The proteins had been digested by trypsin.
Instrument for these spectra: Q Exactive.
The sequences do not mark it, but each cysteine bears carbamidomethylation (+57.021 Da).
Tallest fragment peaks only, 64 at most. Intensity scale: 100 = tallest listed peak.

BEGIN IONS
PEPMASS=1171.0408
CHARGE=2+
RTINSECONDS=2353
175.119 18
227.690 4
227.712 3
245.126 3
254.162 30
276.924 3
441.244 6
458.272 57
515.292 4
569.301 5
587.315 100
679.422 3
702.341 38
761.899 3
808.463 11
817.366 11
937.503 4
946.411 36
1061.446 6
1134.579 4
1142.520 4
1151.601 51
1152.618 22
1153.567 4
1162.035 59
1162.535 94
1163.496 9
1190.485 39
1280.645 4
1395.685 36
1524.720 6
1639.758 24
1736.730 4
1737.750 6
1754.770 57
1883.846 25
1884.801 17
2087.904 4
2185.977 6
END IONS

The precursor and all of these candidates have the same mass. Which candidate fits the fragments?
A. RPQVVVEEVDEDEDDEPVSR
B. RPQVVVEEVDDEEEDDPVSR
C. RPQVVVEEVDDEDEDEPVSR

A fits best. How many b and y ions match? 20 for A, 14 for B and 16 for C.

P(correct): 99%
Fragment assignments: 587.315 (y5), 1162.535 (precursor-17(2+)), 1162.035 (precursor-18(2+)), 458.272 (y4), 1754.770 (b15), 1151.601 (b10), 1190.485 (y10), 702.341 (y6), 1395.685 (b12), 946.411 (y8), 254.162 (b2), 1883.846 (b16), 1639.758 (b14), 175.119 (y1), 817.366 (y7), 808.463 (b7), 441.244 (y4-17), 1524.720 (b13), 1061.446 (y9), 1737.750 (b15-17), 569.301 (y5-18), 2087.904 (y18), 1134.579 (b10-17), 1280.645 (b11), 937.503 (b8), 1736.730 (b15-18), 679.422 (b6), 245.126 (y2-17)